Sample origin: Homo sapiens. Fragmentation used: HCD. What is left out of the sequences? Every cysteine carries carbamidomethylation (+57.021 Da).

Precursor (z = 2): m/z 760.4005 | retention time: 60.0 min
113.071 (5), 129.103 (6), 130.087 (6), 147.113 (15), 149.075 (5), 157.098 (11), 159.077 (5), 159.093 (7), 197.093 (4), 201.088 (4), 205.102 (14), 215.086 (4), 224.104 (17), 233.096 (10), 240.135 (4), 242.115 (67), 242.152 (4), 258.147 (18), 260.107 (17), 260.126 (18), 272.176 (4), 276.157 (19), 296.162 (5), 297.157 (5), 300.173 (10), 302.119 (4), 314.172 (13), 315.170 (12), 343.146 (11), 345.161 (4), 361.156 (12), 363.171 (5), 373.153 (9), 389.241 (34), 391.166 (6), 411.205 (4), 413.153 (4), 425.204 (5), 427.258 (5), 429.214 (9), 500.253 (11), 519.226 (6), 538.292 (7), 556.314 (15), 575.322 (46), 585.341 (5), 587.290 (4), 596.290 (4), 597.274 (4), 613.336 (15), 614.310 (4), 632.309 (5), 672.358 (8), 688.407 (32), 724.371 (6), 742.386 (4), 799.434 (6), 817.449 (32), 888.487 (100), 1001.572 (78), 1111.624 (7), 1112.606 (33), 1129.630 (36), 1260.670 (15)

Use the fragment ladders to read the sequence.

The precursor's neutral mass is 1518.786 Da, given m/z 760.4005 and charge 2+.

Starting from water plus a proton (19.018), the y series reads from the C-terminus:
y1 147.113: +128.095 = K
y2 276.157: +129.044 = E
y3 389.241: +113.084 = L/I
y4 575.322: +186.081 = W
y5 688.407: +113.085 = L/I
y6 817.449: +129.042 = E
y7 888.487: +71.038 = A
y8 1001.572: +113.085 = L/I
y9 1129.630: +128.058 = Q
y10 1260.670: +131.040 = M
From the last y ion to the whole peptide (MH+): 259.12 = possibly K + M

b series, N-terminal residue first, counted from a proton (1.007):
b2 159.077: +158.070 = possibly A + S, or G + T
b3 260.126: +101.049 = T
b4 391.166: +131.040 = M
b5 519.226: +128.060 = Q
b6 632.309: +113.083 = L/I

What the steps support is <gap 158.070>TMQLAELWLEK; they leave the rest open. Read L as L or I.

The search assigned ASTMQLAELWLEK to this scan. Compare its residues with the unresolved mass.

AS accounts for the 158.070 gap (calc. 158.069).
Its calculated mass is 1518.775 Da, and the precursor gives 1518.786.

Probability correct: 99%
Ion assignments:
y1-H2O: 129.103
y1-NH3: 130.087
y1: 147.113
b2: 159.077
Imm-W: 159.093
int. AE: 201.088
int. TM-CO: 205.102
int. TM-H2O: 215.086
int. TM: 233.096
b3-H2O: 242.115
int. QL: 242.152
y2-H2O: 258.147
int. MQ: 260.107
b3: 260.126
int. LW-CO: 272.176
y2: 276.157
int. LAE-H2O: 296.162
int. LW: 300.173
int. LAE: 314.172
int. TMQ-H2O: 343.146
int. TMQ: 361.156
a4: 363.171
b4-H2O: 373.153
y3: 389.241
b4: 391.166
int. ELW-H2O: 411.205
int. LAEL: 427.258
int. ELW: 429.214
int. AELW: 500.253
b5: 519.226
y9-H2O(2+): 556.314
y4: 575.322
b6: 632.309
y11-H2O(2+): 672.358
y5: 688.407
y6-H2O: 799.434
y6: 817.449
y7: 888.487
y8: 1001.572
y9-H2O: 1111.624
y9-NH3: 1112.606
y9: 1129.630
y10: 1260.670